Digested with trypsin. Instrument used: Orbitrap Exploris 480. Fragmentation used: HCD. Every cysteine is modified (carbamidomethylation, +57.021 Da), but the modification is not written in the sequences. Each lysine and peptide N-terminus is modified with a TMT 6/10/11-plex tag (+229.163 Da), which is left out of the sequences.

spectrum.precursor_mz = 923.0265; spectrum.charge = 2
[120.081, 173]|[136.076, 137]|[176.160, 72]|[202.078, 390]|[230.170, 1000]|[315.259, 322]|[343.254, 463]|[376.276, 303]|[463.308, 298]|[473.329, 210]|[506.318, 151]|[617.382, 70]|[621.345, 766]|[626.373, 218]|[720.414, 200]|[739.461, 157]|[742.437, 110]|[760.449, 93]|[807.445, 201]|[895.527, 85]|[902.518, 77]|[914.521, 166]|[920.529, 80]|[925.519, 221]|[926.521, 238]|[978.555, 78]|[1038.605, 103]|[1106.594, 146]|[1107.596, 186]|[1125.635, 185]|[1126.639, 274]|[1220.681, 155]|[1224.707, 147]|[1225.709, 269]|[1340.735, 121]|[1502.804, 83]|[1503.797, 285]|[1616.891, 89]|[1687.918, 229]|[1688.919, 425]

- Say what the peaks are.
  376.276 y_1, 463.308 y_2, 626.373 y_3, 739.461 y_4, 925.519 y_6, 1038.605 y_7, 1125.635 y_8, 1224.707 y_9, 1502.804 y_11, 343.254 b_1, 506.318 b_2, 621.345 b_3, 720.414 b_4, 807.445 b_5, 920.529 b_6, 1106.594 b_8, 902.518 b_6-H2O, 315.259 a_1, 136.076 imm Y, 230.170 cleaved tag, 926.521 y_6 isotope, 1107.596 b_8 isotope

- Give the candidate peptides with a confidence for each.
  IYDVSLGELYSK
ID confidence: 99%

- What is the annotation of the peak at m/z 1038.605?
  The signal at m/z 1038.605 corresponds to y_7, namely the last 7 residues (LGELYSK), charge 1+.

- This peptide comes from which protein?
  Glycosyl hydrolase (EU348_21400, A0A411DT65, Chryseobacterium indologenes), residues 341 to 352.

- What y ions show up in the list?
  y1, y2, y3, y4, y6, y7, y8, y9 and y11.

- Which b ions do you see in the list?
  b1, b2, b3, b4, b5, b6 and b8.